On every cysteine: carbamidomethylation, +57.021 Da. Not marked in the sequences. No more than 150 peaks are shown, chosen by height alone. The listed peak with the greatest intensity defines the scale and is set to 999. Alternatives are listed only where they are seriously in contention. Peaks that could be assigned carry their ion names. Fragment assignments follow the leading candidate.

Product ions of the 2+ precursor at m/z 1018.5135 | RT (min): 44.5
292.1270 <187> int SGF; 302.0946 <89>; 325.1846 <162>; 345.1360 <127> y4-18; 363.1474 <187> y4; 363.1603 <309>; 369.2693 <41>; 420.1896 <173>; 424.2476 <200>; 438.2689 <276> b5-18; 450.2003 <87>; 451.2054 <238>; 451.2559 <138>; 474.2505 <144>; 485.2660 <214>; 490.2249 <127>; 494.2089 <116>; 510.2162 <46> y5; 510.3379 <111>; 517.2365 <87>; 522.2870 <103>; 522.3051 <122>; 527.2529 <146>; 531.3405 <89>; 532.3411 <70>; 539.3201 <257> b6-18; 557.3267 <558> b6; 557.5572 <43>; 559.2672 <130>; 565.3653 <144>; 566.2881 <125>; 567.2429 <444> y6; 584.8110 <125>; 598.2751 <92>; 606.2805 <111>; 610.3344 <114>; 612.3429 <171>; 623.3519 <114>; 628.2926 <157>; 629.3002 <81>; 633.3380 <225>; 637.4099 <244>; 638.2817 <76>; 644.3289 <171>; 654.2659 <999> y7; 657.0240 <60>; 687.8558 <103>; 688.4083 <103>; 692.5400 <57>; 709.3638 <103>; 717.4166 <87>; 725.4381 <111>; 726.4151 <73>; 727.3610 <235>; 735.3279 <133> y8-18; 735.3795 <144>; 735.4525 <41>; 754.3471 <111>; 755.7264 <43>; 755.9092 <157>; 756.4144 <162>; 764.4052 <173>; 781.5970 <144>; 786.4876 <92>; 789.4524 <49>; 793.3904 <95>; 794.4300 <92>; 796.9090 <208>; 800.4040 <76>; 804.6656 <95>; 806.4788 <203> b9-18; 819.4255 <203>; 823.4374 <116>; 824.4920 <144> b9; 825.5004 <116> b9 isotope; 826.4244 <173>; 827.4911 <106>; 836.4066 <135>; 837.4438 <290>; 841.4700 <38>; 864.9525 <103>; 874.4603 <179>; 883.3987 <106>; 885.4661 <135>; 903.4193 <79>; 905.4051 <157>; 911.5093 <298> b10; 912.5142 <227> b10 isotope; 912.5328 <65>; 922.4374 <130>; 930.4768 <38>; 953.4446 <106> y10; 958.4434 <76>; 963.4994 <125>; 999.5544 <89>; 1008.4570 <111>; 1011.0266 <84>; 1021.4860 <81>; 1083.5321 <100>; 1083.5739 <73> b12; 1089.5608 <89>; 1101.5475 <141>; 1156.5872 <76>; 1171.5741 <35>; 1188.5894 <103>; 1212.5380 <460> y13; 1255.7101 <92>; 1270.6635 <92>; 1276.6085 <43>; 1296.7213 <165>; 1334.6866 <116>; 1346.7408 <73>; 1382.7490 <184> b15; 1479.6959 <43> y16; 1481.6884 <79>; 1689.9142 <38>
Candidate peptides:
1) ILAASTPAVSGDTVVSGFASGE	90%
Molecular formula: C88H142N22O33
Theoretical neutral mass: 2035.0110 Da
Explained intensity: 31%
Bond coverage: 8 of 21
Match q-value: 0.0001
Protein: Beta-barrel assembly machine (BAM) protein BamB (bamB, A0A0H3C8T6)
Location: 265-286
Neutral mass: 2035.012 Da
Cleavage: one end was not made by the enzyme

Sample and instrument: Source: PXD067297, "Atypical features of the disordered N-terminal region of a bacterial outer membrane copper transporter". The sample material stems from Caulobacter vibrioides NA1000. Conditions of this sample: strain: NA1000; medium: PYE. Protein cleavage by trypsin. MS instrument: timsTOF Pro.